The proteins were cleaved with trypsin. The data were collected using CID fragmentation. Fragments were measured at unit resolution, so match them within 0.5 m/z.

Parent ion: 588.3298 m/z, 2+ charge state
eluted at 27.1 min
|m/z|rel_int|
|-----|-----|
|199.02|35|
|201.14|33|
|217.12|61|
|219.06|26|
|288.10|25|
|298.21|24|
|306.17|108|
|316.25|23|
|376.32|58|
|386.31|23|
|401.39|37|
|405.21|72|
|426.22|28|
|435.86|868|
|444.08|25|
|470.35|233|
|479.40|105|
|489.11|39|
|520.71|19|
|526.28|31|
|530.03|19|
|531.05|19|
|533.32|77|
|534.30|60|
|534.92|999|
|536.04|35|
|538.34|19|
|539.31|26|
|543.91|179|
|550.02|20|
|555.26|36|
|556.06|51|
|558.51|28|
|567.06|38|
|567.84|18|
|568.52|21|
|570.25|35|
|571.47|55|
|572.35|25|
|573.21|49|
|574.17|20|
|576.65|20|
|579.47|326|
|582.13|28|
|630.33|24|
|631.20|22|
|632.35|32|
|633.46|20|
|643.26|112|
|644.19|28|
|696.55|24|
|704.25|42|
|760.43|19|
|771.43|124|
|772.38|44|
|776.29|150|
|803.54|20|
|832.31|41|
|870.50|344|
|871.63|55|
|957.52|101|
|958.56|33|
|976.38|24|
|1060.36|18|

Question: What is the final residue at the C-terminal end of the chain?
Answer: A (alanine).

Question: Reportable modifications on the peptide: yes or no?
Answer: Yes, it bears a TMT 6/10/11-plex tag on the N-terminus.

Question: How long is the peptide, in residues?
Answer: 9 residues long.

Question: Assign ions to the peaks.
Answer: 219.06 is y2 +EA; 306.17 is y3 +S; 405.21 is y4 +V; 533.32 is y5 +Q; 632.35 is y6 +V; 832.31 is y8 +LS; 643.26 is b4; 771.43 is b5 +Q; 870.50 is b6 +V; 957.52 is b7 +S; 201.14 is y2-H2O; 288.10 is y3-H2O; 526.28 is b3-H2O; 316.25 is a1; 579.47 is p-H2O^2+; 644.19 is b4 isotope; 772.38 is b5 isotope; 871.63 is b6 isotope; 958.56 is b7 isotope

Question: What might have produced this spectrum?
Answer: (+229.16)-NLSVQVSEA
Match confidence: secure

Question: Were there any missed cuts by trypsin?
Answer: No site was missed.